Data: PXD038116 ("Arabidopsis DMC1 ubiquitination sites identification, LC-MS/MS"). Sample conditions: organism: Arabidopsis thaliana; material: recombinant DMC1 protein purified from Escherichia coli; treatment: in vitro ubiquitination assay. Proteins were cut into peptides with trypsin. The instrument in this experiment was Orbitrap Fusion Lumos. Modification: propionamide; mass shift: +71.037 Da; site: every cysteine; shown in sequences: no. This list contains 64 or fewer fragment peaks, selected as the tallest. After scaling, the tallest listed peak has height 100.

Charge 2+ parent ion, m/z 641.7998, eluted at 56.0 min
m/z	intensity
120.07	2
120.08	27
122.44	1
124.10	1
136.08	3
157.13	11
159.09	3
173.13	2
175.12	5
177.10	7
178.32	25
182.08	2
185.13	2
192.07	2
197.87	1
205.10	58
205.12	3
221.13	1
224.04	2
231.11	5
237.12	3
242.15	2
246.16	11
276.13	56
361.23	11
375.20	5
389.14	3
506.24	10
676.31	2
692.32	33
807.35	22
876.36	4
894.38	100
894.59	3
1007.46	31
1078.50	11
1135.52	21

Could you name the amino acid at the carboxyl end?
R, arginine.

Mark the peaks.
175.12 (y1), 246.16 (y2), 375.20 (y3), 506.24 (y4), 692.32 (y5), 807.35 (y6), 894.38 (y7), 1007.46 (y8), 1078.50 (y9), 1135.52 (y10), 205.10 (b2), 276.13 (b3), 876.36 (y7-18), 177.10 (a2), 157.13 (int. AI-28), 185.13 (int. AI), 389.14 (int. SDW), 120.08 (immonium F), 159.09 (immonium W)

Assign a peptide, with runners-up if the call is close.
FGAISDWMEAR
Conf.: 99%